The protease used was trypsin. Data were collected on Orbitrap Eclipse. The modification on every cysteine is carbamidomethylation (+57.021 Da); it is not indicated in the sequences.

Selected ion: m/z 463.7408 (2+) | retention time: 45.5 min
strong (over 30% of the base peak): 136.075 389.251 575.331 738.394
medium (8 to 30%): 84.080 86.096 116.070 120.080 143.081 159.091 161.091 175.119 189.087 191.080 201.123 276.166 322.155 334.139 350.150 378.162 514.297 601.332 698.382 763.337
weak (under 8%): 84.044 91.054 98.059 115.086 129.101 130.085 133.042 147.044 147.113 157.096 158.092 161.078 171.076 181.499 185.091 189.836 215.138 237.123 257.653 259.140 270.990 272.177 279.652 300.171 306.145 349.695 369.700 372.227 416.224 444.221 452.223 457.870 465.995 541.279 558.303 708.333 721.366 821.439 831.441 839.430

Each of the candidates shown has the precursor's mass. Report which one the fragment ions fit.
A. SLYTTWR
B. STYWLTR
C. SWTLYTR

The answer is B.

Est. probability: 99%
Assigned peaks:
| m/z | ion |
|---|---|
| 175.119 | y1 |
| 276.166 | y2 |
| 389.251 | y3 |
| 575.331 | y4 |
| 738.394 | y5 |
| 369.700 | y5^2 |
| 189.087 | b2 |
| 158.092 | y1-NH3 |
| 259.140 | y2-NH3 |
| 372.227 | y3-NH3 |
| 558.303 | y4-NH3 |
| 279.652 | y4-NH3^2 |
| 721.366 | y5-NH3 |
| 171.076 | b2-H2O |
| 334.139 | b3-H2O |
| 161.091 | a2 |
| 215.138 | LT internal |
| 272.177 | WL-CO internal |
| 300.171 | WL internal |
| 322.155 | YW-CO internal |
| 350.150 | YW internal |
| 86.096 | imm(L/I) |
| 136.075 | imm(Y) |
| 159.091 | imm(W) |